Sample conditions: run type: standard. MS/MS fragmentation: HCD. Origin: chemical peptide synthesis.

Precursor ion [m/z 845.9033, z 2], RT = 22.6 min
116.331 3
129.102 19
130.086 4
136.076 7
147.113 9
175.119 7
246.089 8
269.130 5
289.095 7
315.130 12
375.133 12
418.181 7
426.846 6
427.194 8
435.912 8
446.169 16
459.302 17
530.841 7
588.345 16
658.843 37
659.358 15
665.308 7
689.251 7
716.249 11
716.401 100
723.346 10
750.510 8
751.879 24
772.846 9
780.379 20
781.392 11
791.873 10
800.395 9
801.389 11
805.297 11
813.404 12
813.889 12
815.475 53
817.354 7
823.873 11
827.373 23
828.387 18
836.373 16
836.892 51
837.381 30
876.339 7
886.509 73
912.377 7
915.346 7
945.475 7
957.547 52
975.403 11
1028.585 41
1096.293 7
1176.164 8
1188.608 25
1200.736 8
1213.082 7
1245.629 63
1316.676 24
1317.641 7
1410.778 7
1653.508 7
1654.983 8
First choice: MGGEAGC[Carbamidomethyl]AAAVGAEGRVK
Assignment confidence: confident, 99%
Mods: carbamidomethylation on C7; Elemental formula: C67H115N23O24S2; Cleavages seen: 14 of 17; Precursor neutral mass: 1689.792 Da
Annotated peaks: y1 +K 147.11, y4 +GRV 459.30, y5 +E 588.35, y7 +GA 716.40, y8 +V 815.48, y9 +A 886.51, y10 +A 957.55, y11 +A 1028.59, y12 +C[Carbamidomethyl] 1188.61, y13 +G 1245.63, y14 +A 1316.68, y14(2+) 658.84, y16(2+) +GE 751.88, y17(2+) +G 780.38, b3 +MGG 246.09, b4 +E 375.13, b5 +A 446.17, b9 805.30, b10 +A 876.34, b11 +V 975.40, b17(2+) 772.85, y1-18 129.10, y1-17 130.09, b8-18 716.25, parent-18(2+) 836.89, parent-17(2+) 837.38, int. AGC[Carbamidomethyl] 289.10, int. GGEA 315.13